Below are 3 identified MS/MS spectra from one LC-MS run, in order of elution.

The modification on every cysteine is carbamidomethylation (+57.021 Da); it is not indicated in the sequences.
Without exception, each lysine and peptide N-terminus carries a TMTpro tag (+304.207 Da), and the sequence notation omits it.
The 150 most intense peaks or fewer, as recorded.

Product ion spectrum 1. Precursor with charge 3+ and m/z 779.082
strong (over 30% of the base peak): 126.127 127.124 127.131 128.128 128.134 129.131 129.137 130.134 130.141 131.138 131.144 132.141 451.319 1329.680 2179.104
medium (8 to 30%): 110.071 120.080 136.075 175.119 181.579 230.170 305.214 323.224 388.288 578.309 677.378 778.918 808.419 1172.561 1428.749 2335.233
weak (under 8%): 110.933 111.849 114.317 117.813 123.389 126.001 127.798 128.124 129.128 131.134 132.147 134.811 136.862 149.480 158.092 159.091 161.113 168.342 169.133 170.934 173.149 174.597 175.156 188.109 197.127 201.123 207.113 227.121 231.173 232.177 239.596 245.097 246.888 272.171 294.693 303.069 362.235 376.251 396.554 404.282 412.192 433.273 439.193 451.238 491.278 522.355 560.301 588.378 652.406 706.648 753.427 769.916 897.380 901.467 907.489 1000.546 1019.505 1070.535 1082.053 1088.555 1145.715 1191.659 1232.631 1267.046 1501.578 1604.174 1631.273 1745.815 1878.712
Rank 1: GESVMVVPTLSEEEAK and a sodium ion in place of a proton (+21.982 Da), position not fixed by the fragments
Reliability: 0.90
Protein match: Peroxiredoxin-6 (Prdx6, O08709) | Protein's organism: Mus musculus
Peak annotations:
reporter: 130.134
reporter: 130.141
reporter: 126.127
reporter: 128.128
reporter: 129.131
reporter: 131.138
reporter: 127.124
reporter: 127.131
reporter: 129.137
reporter: 131.144
reporter: 128.134
reporter: 132.141
y1: 451.319
y9: 1329.680
precursor: 2335.233
intact tag: 305.214
b5: 808.419
b4: 677.378
y10: 1428.749
b3: 578.309
b6: 907.489
reporter: 129.128
b2: 491.278
y8: 1232.631
y2: 522.355
reporter: 131.134
reporter: 128.124
b1: 362.235
reporter: 132.147
b3-H2O: 560.301

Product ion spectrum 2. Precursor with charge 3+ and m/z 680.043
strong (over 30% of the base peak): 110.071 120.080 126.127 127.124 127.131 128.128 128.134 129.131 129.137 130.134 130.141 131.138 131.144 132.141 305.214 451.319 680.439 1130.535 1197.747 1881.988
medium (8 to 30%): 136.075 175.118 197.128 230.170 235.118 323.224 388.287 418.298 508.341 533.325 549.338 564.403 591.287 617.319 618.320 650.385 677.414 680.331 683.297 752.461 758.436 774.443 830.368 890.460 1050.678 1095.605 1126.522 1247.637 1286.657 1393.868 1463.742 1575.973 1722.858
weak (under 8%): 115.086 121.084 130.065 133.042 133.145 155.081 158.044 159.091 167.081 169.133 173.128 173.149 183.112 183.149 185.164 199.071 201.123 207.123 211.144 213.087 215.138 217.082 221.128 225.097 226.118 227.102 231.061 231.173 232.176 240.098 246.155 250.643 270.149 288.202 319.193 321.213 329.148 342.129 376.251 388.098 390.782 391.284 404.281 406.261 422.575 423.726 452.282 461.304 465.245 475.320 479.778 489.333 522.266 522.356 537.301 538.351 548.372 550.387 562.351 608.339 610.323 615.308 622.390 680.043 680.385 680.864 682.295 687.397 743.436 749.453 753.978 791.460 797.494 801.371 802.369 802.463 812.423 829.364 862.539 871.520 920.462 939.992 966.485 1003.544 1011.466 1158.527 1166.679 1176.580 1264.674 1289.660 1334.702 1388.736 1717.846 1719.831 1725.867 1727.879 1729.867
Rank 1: TMIVLAESDPGFK plus a sodium ion in place of a proton (+21.982 Da), site not determined
Reliability: 0.90
Protein match: Protein Noxp20 (Fam114a1, Q9D281) | Protein's organism: Mus musculus
Peak annotations:
reporter: 132.141
reporter: 127.131
reporter: 127.124
reporter: 130.134
reporter: 129.131
reporter: 130.141
reporter: 131.144
reporter: 129.137
reporter: 131.138
y1: 451.319
reporter: 128.134
reporter: 128.128
reporter: 126.127
immonium F: 120.080
intact tag: 305.214
b9: 1286.657
y4: 752.461
b3: 650.385
precursor^3+: 680.043
b1: 406.261
immonium F iso1: 121.084
b2: 537.301
b4: 749.453
a3: 622.390
b5: 862.539
reporter: 133.145
y10: 1388.736
y9: 1289.660
y8: 1176.580

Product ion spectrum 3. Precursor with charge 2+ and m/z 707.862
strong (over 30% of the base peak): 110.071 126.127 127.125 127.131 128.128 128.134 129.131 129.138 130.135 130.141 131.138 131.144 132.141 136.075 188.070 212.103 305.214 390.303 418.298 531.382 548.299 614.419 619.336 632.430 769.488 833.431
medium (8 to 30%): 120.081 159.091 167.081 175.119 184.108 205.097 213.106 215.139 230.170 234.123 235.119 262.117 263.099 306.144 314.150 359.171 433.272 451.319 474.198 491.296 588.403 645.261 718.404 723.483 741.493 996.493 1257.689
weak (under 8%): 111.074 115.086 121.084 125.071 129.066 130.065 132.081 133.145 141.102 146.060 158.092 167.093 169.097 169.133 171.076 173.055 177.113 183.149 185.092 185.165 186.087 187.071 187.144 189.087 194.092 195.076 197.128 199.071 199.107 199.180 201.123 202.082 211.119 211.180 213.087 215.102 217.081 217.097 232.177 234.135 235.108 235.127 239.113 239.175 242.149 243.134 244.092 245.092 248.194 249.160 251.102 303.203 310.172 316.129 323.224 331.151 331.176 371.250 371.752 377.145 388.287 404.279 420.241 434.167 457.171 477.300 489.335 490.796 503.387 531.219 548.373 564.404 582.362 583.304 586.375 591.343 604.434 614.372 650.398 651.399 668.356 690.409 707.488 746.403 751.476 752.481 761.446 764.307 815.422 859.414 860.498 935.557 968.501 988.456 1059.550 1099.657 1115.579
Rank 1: QDAVDYLTW
Reliability: 0.99
Mods: only the fixed ones | Formula: C59[13C]7H96N12[15N]2O20 | Protein match: U5 small nuclear ribonucleoprotein 200 kDa helicase (Snrnp200, Q6P4T2) | Protein's organism: Mus musculus | Order not fixed by the main ion series: none
Peak annotations:
b5: 833.431
reporter: 129.131
reporter: 131.138
reporter: 128.128
reporter: 128.134
reporter: 132.141
reporter: 129.138
reporter: 130.135
reporter: 130.141
reporter: 131.144
reporter: 126.127
reporter: 127.125
reporter: 127.131
immonium Y: 136.075
b3: 619.336
b2: 548.299
intact tag: 305.214
y1: 205.097
b6: 996.493
y2: 306.144
b1: 433.272
b4: 718.404
immonium W: 159.091
a6: 968.501
a4: 690.409
a3: 591.343
b5-H2O: 815.422
reporter: 133.145

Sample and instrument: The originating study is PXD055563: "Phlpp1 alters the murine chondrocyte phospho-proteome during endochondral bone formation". Taxon: Mus musculus. The sample: material: chondrocytes; extract: total protein (unenriched); fraction: 09. Cleaved with trypsin. Instrument | Orbitrap Fusion Lumos.